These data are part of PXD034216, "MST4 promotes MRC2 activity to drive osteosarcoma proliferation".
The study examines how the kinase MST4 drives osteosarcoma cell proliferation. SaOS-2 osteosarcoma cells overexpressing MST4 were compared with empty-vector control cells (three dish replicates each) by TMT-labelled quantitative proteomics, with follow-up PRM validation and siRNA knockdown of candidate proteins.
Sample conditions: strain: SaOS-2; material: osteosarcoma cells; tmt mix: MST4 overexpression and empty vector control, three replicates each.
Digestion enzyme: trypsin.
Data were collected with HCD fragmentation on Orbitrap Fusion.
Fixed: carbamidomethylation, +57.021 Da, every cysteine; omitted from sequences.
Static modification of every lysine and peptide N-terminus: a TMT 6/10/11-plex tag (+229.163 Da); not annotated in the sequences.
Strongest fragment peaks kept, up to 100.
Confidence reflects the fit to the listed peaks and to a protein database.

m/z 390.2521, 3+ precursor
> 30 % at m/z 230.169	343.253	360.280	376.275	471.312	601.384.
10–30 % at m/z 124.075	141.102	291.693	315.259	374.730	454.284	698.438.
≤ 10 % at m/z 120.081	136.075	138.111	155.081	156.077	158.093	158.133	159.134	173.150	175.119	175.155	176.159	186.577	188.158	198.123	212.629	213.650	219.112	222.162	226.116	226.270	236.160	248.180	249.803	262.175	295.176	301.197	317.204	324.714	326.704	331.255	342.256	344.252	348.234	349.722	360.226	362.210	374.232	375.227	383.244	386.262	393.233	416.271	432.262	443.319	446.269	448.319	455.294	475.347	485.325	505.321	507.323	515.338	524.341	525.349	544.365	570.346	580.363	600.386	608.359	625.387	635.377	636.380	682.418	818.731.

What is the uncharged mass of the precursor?
Neutral mass: 1167.734 Da; formula: (m/z − 1.00728) × 3.

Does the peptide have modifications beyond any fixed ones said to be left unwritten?
Yes, it is modified: dehydration on S5.

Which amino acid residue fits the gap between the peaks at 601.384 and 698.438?
Gap: 97.054 | Match: proline (P) | Residue mass: 97.053

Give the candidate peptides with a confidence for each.
LQPGS[Dehydrated]VK - fairly confident, 90%

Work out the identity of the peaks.
155.081  internal PG
230.169  intact tag
301.197  y4^2+
315.259  a1
343.253  b1
349.722  y5^2+
376.275  y1
443.319  a2
454.284  b2-NH3
471.312  b2
475.347  y2
544.365  y3
601.384  y4
608.359  b4-NH3
625.387  b4
698.438  y5

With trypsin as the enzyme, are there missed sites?
None.

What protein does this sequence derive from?
Calponin-1 (CNN1, P51911), residues 67 to 73 (not unique: other genes encoding it, 1).